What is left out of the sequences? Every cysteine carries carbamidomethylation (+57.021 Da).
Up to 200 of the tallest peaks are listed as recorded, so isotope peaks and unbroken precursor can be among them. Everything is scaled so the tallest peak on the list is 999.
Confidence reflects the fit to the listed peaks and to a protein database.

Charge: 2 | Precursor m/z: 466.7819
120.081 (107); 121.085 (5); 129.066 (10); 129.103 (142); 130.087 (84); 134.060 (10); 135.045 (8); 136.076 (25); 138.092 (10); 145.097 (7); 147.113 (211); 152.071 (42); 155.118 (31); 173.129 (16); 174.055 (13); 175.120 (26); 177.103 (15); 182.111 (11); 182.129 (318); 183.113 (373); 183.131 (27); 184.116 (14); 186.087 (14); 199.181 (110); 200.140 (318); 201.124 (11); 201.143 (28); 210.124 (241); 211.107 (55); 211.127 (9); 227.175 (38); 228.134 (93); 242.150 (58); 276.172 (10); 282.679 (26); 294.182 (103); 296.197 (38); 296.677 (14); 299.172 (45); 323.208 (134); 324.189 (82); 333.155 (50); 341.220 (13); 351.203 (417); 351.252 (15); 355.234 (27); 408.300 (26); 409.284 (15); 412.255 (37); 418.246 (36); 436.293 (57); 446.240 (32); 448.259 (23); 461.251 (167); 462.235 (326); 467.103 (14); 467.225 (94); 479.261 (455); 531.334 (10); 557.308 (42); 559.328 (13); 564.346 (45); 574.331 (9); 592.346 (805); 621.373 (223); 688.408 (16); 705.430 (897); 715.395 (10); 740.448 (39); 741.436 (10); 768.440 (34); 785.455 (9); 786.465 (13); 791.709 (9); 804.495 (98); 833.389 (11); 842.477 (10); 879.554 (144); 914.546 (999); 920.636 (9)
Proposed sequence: QVIIQGFK
How sure: 0.99
PTMs: none
Formula: C44H73N11O11
Monoisotopic mass: 931.5491 Da
Precursor error: +0.2 ppm
Matched intensity: 68%
Backbone bonds with an ion: 7 of 7
Measured neutral mass: 931.549 Da
Matched peaks:
imm F: 120.08
imm F iso1: 121.09
y1-H2O: 129.10
y1-NH3: 130.09
y1: 147.11
internal QG: 186.09
internal II-CO: 199.18
a2: 200.14
a2 iso1: 201.14
b2-H2O: 210.12
b2-NH3: 211.11
b2-H2O iso1: 211.13
internal II: 227.18
b2: 228.13
internal IQ: 242.15
y2-H2O: 276.17
y2: 294.18
y5^2: 296.68
internal IQG: 299.17
b3-H2O: 323.21
b3-NH3: 324.19
internal QGF: 333.16
b3: 341.22
y3: 351.20
internal IIQ: 355.23
internal IIQG: 412.26
b4-H2O: 436.29
internal IQGF: 446.24
y4-H2O: 461.25
y4-NH3: 462.24
y4: 479.26
b5-H2O: 564.35
y5: 592.35
b6-H2O: 621.37
y6-NH3: 688.41
y6: 705.43
b7-H2O: 768.44
y7: 804.50

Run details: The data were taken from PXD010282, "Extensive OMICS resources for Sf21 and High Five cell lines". Species in the dataset: Spodoptera frugiperda and Trichoplusia ni. Experimental condition: strain: High Five; material: cells; extract: tryptic peptides, high pH reversed-phase prefractionated; method: MaxQuant Andromeda peak list, HCD FTMS. Peptides were produced with trypsin as the protease. These are deconvoluted peaks, so an ion of higher charge, the precursor included, can appear at its 1+ m/z.